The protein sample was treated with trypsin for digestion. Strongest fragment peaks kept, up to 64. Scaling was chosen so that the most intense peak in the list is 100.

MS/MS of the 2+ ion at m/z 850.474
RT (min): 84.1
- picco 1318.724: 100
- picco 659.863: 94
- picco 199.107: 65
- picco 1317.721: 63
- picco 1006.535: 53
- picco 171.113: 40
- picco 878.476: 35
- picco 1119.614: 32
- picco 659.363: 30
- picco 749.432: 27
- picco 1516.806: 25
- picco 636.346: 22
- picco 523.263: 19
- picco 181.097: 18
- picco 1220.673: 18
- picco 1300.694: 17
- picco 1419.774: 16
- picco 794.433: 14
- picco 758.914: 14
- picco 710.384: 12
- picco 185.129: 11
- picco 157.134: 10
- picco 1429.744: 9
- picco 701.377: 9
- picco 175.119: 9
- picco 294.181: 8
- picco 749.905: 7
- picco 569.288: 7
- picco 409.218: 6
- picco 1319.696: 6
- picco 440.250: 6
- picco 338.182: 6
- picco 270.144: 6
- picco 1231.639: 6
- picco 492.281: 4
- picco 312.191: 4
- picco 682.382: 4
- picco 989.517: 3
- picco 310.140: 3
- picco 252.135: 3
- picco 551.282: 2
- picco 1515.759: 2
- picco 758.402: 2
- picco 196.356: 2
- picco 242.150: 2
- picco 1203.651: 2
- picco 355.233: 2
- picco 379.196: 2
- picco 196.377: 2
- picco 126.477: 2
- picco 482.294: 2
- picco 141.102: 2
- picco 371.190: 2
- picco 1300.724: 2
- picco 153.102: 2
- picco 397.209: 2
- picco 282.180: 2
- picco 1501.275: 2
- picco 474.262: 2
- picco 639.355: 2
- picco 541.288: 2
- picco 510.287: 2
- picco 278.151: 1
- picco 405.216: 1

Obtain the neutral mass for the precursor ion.
1698.933 Da, where the mass equals 2 times (m/z − 1.00728).

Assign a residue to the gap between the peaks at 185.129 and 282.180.
With a residue mass of 97.053, proline (P) matches the gap of 97.051.

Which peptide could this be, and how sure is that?
* IAPTPTLQEILNAYR: 0.99

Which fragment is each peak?
a2 157.134, int(PT-CO) 171.113, y1 175.119, int(PT-H2O) 181.097, b2 185.129, int(PT) 199.107, int(LQ) 242.150, int(APT-H2O) 252.135, int(APT) 270.144, b3 282.180, int(PTL-H2O) 294.181, int(PTL) 312.191, y2 338.182, int(LQE) 371.190, int(PTPT) 397.209, y3 409.218, int(PTLQ) 440.250, y4 523.263, y5 636.346, y11++ 659.363, int(PTLQEI) 682.382, y12-NH3++ 701.377, y6 749.432, y13-NH3++ 749.905, y13++ 758.402, y7 878.476, y8-NH3 989.517, y8 1006.535, y9 1119.614, y10-NH3 1203.651, y10 1220.673, y11-NH3 1300.694, y11 1317.721, y11 isotope 1318.724

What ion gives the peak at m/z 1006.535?
The signal at m/z 1006.535 corresponds to y8, namely the last 8 residues (QEILNAYR), charge 1+.

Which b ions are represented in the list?
b2 and b3.

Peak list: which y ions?
y1, y2, y3, y4, y5, y6, y7, y8, y9, y10, y11 and y13.